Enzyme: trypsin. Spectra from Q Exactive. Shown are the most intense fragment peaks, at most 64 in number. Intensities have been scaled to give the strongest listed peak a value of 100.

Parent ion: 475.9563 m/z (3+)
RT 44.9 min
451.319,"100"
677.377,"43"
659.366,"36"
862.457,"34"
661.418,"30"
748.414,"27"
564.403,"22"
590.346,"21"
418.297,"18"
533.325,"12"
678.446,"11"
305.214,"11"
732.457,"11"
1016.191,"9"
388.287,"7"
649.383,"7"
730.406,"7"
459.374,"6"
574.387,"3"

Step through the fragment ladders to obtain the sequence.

Taking the precursor at m/z 475.9563 with its charge of 3+, we get a neutral mass of 1424.847 Da.

y ladder, read from the C-terminal end, beginning with water plus a proton (19.018):
y1 451.319: +432.301 = K(+304.21)
y2 564.403: +113.084 = L/I
y3 678.446: +114.043 = N
MH+ exceeds the last y ion by 747.41, corresponding to residues left unassigned

b series, N-terminal end first, starting from the mass of a proton (1.007):
b1 418.297: +417.290 = L/I with the terminal +304.21
b2 533.325: +115.028 = D
b3 590.346: +57.021 = G
b4 677.377: +87.031 = S
b5 748.414: +71.037 = A
b6 862.457: +114.043 = N
Between the last b ion and the whole peptide (MH+ - H2O): 545.39 = perhaps K(+304.21) + L/I (order unknown)

The matching sequence is (tmtpro)-IDGSANLK(tmtpro), which has a calculated mass of 1424.848 Da. These steps cannot tell L from I.

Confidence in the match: confident, 99%
Fragment matches: 305.214 -> tag ion | 418.297 -> b1 | 451.319 -> y1 | 533.325 -> b2 | 564.403 -> y2 | 590.346 -> b3 | 649.383 -> a4 | 659.366 -> b4-H2O | 661.418 -> y3-NH3 | 677.377 -> b4 | 678.446 -> y3 | 730.406 -> b5-H2O | 732.457 -> y4-NH3 | 748.414 -> b5 | 862.457 -> b6